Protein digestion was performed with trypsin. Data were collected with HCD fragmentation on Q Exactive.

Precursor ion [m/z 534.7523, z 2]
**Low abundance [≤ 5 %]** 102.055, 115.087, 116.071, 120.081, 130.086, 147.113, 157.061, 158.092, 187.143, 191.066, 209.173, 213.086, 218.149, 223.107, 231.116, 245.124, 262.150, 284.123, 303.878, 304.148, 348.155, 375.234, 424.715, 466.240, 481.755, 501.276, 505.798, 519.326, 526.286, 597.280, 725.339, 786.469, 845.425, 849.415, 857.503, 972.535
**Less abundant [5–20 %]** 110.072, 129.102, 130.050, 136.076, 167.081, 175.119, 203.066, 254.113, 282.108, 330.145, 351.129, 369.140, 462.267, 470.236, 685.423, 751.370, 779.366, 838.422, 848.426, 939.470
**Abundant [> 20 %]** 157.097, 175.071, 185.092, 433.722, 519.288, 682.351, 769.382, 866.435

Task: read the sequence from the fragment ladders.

The uncharged mass of the precursor at m/z 534.7523 (2+) is 1067.490 Da.

y ions read from the C-terminal end; the starting point is water plus a proton (19.018):
y1 175.119: +156.101 = R
y2 262.150: +87.031 = S
y3 375.234: +113.084 = L/I
y4 462.267: +87.033 = S
y5 519.288: +57.021 = G
y6 682.351: +163.063 = Y
y7 769.382: +87.031 = S
y8 866.435: +97.053 = P
MH+ exceeds the last y ion by 202.06, corresponding to possibly A + M, or D + S (order not shown)

From these steps alone: {202.06}PSYGSLSR. L stands for leucine or isoleucine, which have the same mass.

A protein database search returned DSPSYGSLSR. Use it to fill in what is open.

The gap of 202.06 is DS, calculated 202.059.
The peptide's calculated mass is 1067.488 Da.

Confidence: 0.99
Peak annotations: 175.119 [y1 +R]; 262.150 [y2 +S]; 375.234 [y3 +L]; 462.267 [y4 +S]; 519.288 [y5 +G]; 682.351 [y6 +Y]; 769.382 [y7 +S]; 866.435 [y8 +P]; 433.722 [y8^2]; 203.066 [b2 +DS]; 158.092 [y1-NH3]; 245.124 [y2-NH3]; 501.276 [y5-H2O]; 751.370 [y7-H2O]; 848.426 [y8-H2O]; 849.415 [y8-NH3]; 424.715 [y8-H2O^2]; 282.108 [b3-H2O]; 369.140 [b4-H2O]; 175.071 [a2]; 157.097 [int(SP-CO)]; 167.081 [int(SP-H2O)]; 185.092 [int(SP)]; 330.145 [int(PSY-H2O)]; 348.155 [int(PSY)]; 136.076 [imm. Y]